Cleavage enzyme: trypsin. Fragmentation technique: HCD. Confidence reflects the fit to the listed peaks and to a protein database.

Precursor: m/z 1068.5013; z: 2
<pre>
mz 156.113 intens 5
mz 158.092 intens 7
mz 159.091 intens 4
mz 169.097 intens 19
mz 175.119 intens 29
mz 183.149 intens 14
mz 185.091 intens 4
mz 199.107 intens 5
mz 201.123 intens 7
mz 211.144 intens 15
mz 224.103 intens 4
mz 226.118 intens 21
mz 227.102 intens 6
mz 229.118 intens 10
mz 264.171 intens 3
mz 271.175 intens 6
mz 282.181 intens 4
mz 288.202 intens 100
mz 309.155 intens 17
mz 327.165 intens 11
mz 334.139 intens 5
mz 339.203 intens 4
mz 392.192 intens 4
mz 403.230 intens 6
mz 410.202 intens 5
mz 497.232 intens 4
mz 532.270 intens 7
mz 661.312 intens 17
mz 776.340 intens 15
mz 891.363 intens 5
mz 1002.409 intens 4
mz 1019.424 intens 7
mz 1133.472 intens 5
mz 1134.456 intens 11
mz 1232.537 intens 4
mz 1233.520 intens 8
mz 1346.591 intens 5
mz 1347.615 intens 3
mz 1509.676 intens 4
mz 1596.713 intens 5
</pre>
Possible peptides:
  IPAGTTSYLVNQDDEEDLR	45%
  LPAGTTSYLVNQDDEEDLR	45%
Marked peaks for the first candidate: 158.092 = y1-NH3, 169.097 = int(PA), 175.119 = y1, 183.149 = a2, 201.123 = int(DL-CO), 211.144 = b2, 226.118 = int(PAG), 229.118 = int(DL), 264.171 = b3-H2O, 271.175 = y2-NH3, 282.181 = b3, 288.202 = y2, 327.165 = int(PAGT), 339.203 = b4, 403.230 = y3, 532.270 = y4, 661.312 = y5, 776.340 = y6, 891.363 = y7, 1019.424 = y8, 1133.472 = y9, 1232.537 = y10